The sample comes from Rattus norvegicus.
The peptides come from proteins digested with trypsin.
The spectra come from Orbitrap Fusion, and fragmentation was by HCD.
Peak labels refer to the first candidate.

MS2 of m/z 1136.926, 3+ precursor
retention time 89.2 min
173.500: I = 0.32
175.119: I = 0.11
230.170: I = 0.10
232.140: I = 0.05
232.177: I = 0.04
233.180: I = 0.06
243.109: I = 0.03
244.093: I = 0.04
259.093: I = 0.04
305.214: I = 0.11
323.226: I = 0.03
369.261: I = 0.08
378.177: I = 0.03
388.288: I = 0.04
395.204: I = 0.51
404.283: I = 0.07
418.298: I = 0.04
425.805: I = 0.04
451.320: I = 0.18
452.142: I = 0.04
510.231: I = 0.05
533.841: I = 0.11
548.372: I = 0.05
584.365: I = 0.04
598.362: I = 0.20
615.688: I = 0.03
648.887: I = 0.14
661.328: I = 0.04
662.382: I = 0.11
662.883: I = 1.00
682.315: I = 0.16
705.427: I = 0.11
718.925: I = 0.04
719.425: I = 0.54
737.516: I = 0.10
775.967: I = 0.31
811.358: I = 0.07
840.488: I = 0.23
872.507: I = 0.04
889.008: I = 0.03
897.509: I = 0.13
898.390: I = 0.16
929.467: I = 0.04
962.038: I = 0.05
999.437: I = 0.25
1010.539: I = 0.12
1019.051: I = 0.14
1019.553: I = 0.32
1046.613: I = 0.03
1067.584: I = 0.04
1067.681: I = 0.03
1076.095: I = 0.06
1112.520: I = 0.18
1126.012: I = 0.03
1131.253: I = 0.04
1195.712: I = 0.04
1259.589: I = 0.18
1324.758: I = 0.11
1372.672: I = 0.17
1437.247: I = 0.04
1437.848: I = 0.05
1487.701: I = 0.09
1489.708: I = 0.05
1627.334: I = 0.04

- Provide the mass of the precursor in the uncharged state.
  Taking the proton mass 1.00728 off the m/z and then multiplying by 3 gives 3407.756 Da.

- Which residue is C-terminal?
  Arginine (R).

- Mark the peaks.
  y1+ (175.119), y2+ (232.140), NQ internal (243.109), EN internal (244.093), EE internal (259.093), whole tag (305.214), b1++ (369.261), y3-NH3+ (378.177), y3+ (395.204), b2++ (425.805), y4+ (510.231), b4++ (533.841), b5++ (598.362), b6++ (662.883), y6+ (682.315), b7++ (719.425), b1+ (737.516), b8++ (775.967), y7+ (811.358), b9++ (840.488), b10++ (897.509), y8+ (898.390), y9+ (999.437), b12-NH3++ (1010.539), b12++ (1019.051), b12++ 13C (1019.553), y10+ (1112.520), precursor-NH3+++ (1131.253), b5+ (1195.712), y11+ (1259.589), b6+ (1324.758), y12+ (1372.672), b7+ (1437.848), y13+ (1487.701)

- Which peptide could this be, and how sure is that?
  (+304.21)-K(+304.21)LSEEEILENQDLFLTSEATDYGR
Certainty: 0.99

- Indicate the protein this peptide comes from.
  Reticulocalbin-2 (Rcn2, Q62703), residues 285 to 308.

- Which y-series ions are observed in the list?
  y1, y2, y3, y4, y6, y7, y8, y9, y10, y11, y12 and y13.

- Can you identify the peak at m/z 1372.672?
  At m/z 1372.672: y12+, corresponding to the last 12 residues (LFLTSEATDYGR), charge 1+.